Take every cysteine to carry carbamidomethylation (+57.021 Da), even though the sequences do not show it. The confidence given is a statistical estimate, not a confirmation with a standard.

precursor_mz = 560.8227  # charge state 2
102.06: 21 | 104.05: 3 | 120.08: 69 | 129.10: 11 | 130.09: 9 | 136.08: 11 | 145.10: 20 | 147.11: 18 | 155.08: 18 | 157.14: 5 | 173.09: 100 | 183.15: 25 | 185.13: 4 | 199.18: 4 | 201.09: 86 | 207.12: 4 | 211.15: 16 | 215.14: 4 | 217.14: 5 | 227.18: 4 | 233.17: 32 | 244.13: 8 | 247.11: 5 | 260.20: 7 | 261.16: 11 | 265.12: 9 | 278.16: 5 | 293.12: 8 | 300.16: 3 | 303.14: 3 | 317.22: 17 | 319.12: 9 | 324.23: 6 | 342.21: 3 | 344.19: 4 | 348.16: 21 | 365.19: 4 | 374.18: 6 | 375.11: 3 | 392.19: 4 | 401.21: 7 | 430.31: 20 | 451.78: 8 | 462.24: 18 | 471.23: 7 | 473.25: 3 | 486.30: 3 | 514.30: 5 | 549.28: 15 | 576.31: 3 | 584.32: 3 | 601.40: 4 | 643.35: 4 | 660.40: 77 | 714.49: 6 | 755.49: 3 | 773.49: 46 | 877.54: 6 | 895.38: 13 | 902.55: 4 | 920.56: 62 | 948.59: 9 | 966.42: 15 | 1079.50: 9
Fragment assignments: {"173.09": "a2", "201.09": "b2", "660.40": "y6", "120.08": "imm F", "920.56": "y8", "773.49": "y7", "233.17": "internal FL-CO", "102.06": "imm E", "348.16": "b3", "430.31": "y4", "147.11": "y1", "317.22": "y3", "129.10": "y1-H2O", "261.16": "internal FL", "130.09": "y1-NH3", "451.78": "y8-H2O 2+", "260.20": "y2", "401.21": "internal TELG", "215.14": "internal LT", "344.19": "internal LTE", "902.55": "y8-H2O", "300.16": "internal ELG"}
Matches:
- AEFLTELGIK (prob. 99%)
Calculated monoisotopic mass: 1119.6176 Da | Precursor mass error: +11.8 ppm | Share of listed intensity explained: 67% | Bond coverage: 7 of 9 | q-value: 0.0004 | Protein match: Ribosome-binding ATPase YchF (ychF, A0AAW9KBN5) | Position in protein: 256-265

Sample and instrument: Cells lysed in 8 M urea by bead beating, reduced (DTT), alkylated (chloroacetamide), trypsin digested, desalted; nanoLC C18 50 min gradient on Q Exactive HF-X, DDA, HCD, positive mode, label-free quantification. Recorded for this sample: material: bacterial cells; medium: meat simulation medium; time: exponential growth phase. The peptides come from proteins digested with trypsin. For these measurements the instrument was Q Exactive HF-X and fragmentation was done by HCD.